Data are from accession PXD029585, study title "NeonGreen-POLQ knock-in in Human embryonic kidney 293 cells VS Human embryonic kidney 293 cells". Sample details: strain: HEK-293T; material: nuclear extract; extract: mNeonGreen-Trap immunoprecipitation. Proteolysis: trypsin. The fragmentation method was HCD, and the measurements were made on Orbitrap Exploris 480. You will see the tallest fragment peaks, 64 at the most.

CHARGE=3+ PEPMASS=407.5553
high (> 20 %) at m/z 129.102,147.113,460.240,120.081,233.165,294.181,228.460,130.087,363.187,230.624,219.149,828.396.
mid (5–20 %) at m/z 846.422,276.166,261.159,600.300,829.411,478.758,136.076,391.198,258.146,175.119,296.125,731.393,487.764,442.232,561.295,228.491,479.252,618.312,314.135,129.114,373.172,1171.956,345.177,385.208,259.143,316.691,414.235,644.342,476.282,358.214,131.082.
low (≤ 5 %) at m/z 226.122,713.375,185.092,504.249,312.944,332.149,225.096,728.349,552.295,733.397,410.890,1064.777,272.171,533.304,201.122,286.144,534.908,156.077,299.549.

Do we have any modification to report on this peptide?
No modifications to list.

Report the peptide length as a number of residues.
11 residues in total.

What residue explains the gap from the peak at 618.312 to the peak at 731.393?
The two peaks differ by 113.081; this matches leucine or isoleucine (L/I), residue mass 113.084.

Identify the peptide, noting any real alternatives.
  VFKDLGTPSEK (prob. 0.99)

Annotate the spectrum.
147.113 = y1, 363.187 = y3, 460.240 = y4, 230.624 = y4++, 561.295 = y5, 618.312 = y6, 731.393 = y7, 846.422 = y8, 487.764 = y9++, 129.102 = y1-H2O, 130.087 = y1-NH3, 258.146 = y2-H2O, 345.177 = y3-H2O, 442.232 = y4-H2O, 600.300 = y6-H2O, 713.375 = y7-H2O, 478.758 = y9-H2O++, 479.252 = y9-NH3++, 552.295 = y10-H2O++, 358.214 = b3-NH3, 219.149 = a2, 185.092 = int(PS), 296.125 = int(PSE-H2O), 314.135 = int(PSE), 391.198 = int(FKD), 414.235 = int(KDLG), 120.081 = imm. F

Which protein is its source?
Cyclin-dependent kinase 11B (CDK11B, P21127), residues 650 to 660.

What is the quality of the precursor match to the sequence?
The error is -0.6 ppm relative to the theoretical m/z of 407.5556.

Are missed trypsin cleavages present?
1 in total, after K3.

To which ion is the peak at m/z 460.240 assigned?
The peak at m/z 460.240 is the ion y4, which here means the last 4 residues (PSEK), charge 1+.